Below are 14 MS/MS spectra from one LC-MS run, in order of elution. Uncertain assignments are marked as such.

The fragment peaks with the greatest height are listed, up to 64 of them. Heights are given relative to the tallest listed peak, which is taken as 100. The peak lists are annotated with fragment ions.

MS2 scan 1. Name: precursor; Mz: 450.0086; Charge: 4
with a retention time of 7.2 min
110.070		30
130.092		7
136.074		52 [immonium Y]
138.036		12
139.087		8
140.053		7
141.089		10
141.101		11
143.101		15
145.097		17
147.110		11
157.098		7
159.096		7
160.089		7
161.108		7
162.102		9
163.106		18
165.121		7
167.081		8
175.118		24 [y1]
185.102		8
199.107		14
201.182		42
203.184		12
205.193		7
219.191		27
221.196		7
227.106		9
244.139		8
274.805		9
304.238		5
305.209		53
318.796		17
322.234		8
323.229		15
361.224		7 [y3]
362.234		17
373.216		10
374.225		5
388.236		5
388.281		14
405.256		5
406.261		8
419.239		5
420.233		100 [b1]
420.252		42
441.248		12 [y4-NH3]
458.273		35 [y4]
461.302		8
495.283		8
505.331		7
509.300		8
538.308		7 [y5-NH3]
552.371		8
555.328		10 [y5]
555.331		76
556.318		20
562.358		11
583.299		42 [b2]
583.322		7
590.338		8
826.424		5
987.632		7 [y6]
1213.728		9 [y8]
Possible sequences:
1) (+304.21)-DYPEK(+304.21)PPSVR picked at isotope +1: near certain
Chemical formula: C67[13C]14H130N20[15N]2O23; Calculated monoisotopic mass: 1795.0090 Da; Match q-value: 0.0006

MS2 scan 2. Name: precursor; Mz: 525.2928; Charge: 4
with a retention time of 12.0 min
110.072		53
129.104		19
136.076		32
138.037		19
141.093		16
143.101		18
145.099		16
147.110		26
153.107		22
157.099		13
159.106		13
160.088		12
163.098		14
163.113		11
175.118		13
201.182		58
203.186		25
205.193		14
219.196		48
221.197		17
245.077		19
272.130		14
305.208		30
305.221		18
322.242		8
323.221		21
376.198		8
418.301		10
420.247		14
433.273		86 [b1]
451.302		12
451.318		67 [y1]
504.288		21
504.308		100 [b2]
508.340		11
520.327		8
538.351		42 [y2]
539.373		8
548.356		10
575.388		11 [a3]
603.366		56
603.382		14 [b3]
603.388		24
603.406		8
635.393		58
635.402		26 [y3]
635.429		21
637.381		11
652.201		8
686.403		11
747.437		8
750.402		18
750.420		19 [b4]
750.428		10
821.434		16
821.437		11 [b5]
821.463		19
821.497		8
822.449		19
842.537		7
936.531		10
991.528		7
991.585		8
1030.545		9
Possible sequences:
1) (+304.21)-QAVM(+15.99)AIGVDEQPSK(+304.21) picked at isotope +1: very likely
Chemical formula: C76[13C]14H153N23[15N]2O29S; Calculated monoisotopic mass: 2096.1397 Da; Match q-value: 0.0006

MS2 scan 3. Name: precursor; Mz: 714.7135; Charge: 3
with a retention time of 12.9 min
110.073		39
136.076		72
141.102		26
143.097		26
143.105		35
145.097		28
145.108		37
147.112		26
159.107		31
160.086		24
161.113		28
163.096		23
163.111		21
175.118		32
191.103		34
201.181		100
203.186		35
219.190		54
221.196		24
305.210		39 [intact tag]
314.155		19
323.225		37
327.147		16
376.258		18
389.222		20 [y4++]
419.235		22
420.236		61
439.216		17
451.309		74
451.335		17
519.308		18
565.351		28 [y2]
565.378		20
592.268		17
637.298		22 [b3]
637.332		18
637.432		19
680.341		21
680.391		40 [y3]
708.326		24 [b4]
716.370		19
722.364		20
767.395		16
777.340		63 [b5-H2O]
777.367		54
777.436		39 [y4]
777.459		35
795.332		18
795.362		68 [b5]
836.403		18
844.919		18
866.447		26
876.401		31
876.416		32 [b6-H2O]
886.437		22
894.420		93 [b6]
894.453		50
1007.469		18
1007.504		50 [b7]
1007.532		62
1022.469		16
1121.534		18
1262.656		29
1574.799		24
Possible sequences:
1) (+304.21)-GC(+57.02)DASVLVASTPN(+0.98)NK(+304.21): likely
2) (+304.21)-GC(+57.02)DASVLVASTPNN(+0.98)K(+304.21): long shot

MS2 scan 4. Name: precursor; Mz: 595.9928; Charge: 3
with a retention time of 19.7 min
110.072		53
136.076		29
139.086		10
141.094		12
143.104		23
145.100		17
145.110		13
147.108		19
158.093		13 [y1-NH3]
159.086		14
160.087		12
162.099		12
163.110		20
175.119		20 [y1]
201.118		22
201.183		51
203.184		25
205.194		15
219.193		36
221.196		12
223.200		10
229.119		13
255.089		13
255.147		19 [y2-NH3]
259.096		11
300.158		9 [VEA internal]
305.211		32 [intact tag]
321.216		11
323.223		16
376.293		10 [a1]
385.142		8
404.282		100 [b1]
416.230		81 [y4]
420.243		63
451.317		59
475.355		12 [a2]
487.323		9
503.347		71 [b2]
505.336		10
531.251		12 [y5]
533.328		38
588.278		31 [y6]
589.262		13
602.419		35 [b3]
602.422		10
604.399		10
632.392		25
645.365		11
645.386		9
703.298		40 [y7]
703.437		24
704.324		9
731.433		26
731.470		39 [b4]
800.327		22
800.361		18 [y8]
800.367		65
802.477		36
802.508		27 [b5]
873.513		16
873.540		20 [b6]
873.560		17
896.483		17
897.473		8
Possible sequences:
1) (+304.21)-VVVEAALPN(+0.98)GN(+0.98)SGPR: very likely
Chemical formula: C70[13C]7H128N21[15N]O26; Calculated monoisotopic mass: 1784.9575 Da; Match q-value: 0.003

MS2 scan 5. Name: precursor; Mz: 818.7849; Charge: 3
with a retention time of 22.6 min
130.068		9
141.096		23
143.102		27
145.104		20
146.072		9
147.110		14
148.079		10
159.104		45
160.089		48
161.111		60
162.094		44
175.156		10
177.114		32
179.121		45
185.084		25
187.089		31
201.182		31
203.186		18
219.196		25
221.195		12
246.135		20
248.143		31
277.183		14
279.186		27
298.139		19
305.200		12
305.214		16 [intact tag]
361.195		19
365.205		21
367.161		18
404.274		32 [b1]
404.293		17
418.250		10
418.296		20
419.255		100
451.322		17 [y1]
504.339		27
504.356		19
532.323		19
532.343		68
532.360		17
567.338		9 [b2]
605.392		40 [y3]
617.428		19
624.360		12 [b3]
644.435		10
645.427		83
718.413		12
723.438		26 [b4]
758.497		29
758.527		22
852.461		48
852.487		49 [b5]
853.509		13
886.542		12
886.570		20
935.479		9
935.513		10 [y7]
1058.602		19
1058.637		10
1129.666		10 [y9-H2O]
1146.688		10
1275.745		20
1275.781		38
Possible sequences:
1) (+304.21)-VYGVEPAESAVLN(+0.98)GGTPGK(+304.21): toss-up

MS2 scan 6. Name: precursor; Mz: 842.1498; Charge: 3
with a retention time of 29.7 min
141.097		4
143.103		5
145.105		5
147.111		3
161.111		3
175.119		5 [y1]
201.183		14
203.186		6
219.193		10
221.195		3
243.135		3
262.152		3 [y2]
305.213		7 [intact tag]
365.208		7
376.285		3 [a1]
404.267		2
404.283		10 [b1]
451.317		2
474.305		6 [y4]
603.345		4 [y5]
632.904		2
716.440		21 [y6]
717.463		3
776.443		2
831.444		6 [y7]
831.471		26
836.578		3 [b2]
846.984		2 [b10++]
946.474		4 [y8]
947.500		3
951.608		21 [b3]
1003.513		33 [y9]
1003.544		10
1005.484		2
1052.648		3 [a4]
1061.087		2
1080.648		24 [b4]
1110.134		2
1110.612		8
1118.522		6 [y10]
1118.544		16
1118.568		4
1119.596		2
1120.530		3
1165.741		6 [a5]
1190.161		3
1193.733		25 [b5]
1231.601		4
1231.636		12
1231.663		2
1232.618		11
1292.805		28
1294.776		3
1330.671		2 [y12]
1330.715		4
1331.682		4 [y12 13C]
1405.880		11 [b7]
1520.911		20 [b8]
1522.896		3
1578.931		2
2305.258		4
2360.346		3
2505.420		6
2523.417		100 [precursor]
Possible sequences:
1) (+304.21)-VK(+304.21)DELIVDGN(+0.98)DIELVSR picked at isotope +1: very likely
Chemical formula: C96[13C]14H187N27[15N]2O37; Calculated monoisotopic mass: 2522.4053 Da

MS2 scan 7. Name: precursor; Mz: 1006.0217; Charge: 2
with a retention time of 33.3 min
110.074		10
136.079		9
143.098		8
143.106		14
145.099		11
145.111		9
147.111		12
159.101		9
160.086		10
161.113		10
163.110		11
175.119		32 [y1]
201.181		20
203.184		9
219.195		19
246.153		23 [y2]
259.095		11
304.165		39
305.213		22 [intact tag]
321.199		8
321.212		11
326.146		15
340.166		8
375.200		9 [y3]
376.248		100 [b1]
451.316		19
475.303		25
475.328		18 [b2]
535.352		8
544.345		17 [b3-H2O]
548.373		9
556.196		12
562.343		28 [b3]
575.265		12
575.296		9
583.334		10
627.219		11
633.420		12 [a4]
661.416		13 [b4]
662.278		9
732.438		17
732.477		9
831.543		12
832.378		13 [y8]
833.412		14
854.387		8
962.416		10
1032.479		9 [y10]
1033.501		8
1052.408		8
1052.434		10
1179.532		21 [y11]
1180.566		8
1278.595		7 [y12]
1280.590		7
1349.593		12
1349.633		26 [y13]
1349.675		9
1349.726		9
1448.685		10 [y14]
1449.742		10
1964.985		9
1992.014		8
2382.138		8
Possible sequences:
1) (+304.21)-AVSVAVFAEGAEAEEAR picked at isotope +1: near certain
Chemical formula: C80[13C]7H140N23[15N]O30; Calculated monoisotopic mass: 2009.0372 Da; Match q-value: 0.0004

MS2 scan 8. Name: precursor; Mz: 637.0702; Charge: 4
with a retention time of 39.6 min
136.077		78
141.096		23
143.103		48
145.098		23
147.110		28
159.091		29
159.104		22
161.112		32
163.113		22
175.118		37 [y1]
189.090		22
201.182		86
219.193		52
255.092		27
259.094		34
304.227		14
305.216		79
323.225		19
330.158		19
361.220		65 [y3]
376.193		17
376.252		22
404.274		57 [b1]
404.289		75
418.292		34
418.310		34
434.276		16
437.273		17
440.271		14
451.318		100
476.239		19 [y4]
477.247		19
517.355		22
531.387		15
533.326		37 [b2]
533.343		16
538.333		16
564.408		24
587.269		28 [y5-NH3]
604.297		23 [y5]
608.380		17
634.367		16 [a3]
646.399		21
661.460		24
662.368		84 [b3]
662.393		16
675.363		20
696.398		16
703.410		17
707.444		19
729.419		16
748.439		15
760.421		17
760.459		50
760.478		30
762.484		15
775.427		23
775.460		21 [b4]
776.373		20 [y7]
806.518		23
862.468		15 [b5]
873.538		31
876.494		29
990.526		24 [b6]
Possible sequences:
1) (+304.21)-VEEISQTIDSESFTAQN(+0.98)SVR: near certain
Chemical formula: C100[13C]7H173N28[15N]O42; Calculated monoisotopic mass: 2544.2498 Da; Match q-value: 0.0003

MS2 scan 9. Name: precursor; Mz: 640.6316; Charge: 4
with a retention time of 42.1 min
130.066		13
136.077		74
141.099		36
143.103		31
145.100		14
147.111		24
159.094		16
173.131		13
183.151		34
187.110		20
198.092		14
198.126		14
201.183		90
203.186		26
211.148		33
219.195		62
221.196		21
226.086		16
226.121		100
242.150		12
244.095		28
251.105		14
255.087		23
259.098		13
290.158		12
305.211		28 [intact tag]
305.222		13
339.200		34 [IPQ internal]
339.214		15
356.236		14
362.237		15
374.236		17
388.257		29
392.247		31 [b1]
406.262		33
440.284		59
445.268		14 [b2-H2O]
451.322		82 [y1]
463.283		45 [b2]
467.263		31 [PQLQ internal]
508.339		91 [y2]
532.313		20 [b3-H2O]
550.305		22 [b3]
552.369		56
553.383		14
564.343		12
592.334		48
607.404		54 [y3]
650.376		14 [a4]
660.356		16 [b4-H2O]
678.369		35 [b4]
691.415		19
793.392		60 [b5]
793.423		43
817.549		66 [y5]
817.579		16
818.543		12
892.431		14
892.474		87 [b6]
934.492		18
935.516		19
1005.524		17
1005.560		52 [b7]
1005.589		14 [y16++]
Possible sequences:
1) (+304.21)-SASQN(+0.98)VIPQLQSALPLVGK(+304.21): near certain
Chemical formula: C100[13C]14H195N29[15N]2O34; Calculated monoisotopic mass: 2558.4893 Da; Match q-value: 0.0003

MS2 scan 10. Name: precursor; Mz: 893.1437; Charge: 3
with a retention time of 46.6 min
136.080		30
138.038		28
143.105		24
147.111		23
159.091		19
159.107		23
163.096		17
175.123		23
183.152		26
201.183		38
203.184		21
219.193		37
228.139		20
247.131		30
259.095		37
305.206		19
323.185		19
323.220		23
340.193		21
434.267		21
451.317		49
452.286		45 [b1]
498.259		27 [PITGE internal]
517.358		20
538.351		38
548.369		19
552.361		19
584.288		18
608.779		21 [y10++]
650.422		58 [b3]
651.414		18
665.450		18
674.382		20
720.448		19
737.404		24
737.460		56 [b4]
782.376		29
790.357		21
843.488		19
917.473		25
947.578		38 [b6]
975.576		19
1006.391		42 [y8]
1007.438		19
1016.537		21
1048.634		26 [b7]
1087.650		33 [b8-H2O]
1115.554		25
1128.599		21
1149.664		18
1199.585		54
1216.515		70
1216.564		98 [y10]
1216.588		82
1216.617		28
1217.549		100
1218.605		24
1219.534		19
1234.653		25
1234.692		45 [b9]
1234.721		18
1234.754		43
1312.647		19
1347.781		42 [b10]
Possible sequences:
1) (+304.21)-FVVSPITGELIPISEMSEHMR picked at isotope +1: very likely
Chemical formula: C112[13C]7H194N29[15N]O35S2; Calculated monoisotopic mass: 2675.3969 Da; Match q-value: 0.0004

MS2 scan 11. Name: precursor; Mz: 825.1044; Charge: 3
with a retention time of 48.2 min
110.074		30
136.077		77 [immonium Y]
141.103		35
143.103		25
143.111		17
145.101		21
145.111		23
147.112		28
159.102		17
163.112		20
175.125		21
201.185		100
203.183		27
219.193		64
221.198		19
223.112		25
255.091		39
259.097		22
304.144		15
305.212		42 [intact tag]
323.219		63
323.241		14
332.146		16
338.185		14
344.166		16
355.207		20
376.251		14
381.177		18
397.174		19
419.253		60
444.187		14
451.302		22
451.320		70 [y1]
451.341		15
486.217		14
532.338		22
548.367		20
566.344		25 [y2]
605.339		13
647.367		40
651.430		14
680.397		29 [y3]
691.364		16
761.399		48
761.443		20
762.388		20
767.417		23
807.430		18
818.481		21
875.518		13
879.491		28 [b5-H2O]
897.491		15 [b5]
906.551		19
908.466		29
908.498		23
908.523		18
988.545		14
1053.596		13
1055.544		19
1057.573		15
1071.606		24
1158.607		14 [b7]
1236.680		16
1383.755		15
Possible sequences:
1) (+304.21)-LTNYTFNFDQMLNDK(+304.21) picked at isotope +1: toss-up

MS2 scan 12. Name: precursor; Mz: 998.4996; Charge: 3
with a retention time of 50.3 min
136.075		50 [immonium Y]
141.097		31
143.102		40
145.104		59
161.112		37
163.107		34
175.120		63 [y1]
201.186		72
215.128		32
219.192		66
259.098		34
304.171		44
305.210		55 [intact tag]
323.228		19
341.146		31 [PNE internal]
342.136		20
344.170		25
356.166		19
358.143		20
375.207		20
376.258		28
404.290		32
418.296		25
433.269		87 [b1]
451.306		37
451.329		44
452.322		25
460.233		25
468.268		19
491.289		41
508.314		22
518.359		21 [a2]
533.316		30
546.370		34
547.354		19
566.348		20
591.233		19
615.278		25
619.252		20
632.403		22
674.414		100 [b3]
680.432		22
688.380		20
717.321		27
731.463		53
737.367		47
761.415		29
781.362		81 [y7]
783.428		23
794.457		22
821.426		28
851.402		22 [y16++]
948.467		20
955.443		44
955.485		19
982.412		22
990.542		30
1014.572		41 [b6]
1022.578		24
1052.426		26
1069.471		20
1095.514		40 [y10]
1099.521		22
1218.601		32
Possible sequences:
1) (+304.21)-QLQPNEYNSGTFTLSNLGMFGVDR picked at isotope +1: toss-up
2) (+304.21)-QLQPNEYN(+0.98)SGTFTLSNLGMFGVDR: long shot

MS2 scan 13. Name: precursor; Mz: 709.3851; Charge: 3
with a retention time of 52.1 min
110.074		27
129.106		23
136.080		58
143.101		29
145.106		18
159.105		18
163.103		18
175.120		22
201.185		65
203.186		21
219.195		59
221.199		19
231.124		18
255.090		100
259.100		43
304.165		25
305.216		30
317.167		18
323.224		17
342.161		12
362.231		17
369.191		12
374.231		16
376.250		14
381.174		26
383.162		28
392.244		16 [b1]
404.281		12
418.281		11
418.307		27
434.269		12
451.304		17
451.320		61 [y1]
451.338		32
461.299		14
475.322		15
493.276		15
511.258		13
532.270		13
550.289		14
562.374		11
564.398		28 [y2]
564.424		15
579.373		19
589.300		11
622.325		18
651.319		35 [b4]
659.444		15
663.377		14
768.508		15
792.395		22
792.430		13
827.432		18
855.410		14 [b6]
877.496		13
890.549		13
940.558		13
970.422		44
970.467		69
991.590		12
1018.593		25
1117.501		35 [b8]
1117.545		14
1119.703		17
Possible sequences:
1) (+304.21)-SGSN(+0.98)GFDFIQGFLK(+304.21): likely

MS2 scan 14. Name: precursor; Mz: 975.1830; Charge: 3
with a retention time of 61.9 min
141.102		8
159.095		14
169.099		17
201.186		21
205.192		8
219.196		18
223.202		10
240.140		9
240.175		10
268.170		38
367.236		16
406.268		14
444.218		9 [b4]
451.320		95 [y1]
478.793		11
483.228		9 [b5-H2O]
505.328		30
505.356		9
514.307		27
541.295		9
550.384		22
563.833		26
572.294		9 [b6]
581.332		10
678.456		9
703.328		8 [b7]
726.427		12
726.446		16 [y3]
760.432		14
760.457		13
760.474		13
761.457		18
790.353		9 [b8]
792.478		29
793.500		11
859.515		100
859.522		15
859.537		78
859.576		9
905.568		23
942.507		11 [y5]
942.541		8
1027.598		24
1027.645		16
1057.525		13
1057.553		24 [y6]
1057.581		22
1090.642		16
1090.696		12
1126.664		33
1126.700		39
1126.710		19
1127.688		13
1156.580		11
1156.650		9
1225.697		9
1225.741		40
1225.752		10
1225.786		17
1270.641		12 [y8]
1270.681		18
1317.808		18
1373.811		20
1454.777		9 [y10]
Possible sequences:
1) ASVWGAMSPIIQEVALNVDSEFQK(+304.21): very likely
Chemical formula: C124[13C]7H207N32[15N]O40S; Calculated monoisotopic mass: 2922.5104 Da; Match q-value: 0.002

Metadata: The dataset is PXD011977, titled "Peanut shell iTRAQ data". Organism: Arachis hypogaea. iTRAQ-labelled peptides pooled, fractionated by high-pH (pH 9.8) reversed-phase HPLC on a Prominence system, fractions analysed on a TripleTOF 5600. Sample conditions: run type: fraction series; material: shell; extract: high-pH reversed-phase peptide fraction; itraq channels: mixed treatment conditions. The protease used was trypsin. Run on TripleTOF 5600.